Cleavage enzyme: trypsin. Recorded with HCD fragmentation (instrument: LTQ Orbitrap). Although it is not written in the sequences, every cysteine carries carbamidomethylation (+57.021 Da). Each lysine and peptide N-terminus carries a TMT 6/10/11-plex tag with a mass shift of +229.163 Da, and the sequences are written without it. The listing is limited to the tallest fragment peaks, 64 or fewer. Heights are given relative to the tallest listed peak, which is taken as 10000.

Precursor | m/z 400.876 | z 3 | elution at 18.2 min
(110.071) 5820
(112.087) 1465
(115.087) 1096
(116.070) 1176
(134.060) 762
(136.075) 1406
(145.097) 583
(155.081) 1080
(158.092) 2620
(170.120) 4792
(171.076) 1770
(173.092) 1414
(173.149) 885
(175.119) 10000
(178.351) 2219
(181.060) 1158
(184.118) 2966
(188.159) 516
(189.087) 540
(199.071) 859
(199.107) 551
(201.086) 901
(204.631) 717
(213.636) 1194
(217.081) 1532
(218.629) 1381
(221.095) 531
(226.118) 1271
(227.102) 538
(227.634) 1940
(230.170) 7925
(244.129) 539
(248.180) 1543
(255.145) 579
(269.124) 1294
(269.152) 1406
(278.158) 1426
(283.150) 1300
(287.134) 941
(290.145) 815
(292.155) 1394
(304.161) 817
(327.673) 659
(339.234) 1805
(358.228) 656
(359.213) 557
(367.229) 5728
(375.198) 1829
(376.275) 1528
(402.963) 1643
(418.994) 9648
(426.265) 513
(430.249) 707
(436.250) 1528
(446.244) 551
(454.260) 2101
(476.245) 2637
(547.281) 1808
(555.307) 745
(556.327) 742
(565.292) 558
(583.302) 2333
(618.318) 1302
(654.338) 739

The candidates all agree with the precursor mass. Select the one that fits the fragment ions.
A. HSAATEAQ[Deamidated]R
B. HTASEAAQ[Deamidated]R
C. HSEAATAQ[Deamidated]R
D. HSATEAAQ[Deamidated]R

Option C, HSEAATAQ[Deamidated]R.

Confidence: 0.99
Matched peaks: H immonium at 110.071, R-NH3 immonium at 112.087, int. AT-CO at 145.097, int. AT-H2O at 155.081, y1-NH3 at 158.092, int. AT at 173.092, y1 at 175.119, b1^2 at 184.118, int. SE-CO at 189.087, int. SE-H2O at 199.071, int. EA at 201.086, int. SE at 217.081, b2-H2O^2 at 218.629, int. AAT-H2O at 226.118, b2^2 at 227.634, whole tag at 230.170, int. AAT at 244.129, b3-H2O^2 at 283.150, y2-NH3 at 287.134, b3^2 at 292.155, y2 at 304.161, b4^2 at 327.673, a1 at 339.234, b1 at 367.229, y3 at 375.198, a2 at 426.265, b2-H2O at 436.250, b2 at 454.260, y4 at 476.245, y5 at 547.281, a3 at 555.307, b3-H2O at 565.292, b3 at 583.302, y6 at 618.318, b4 at 654.338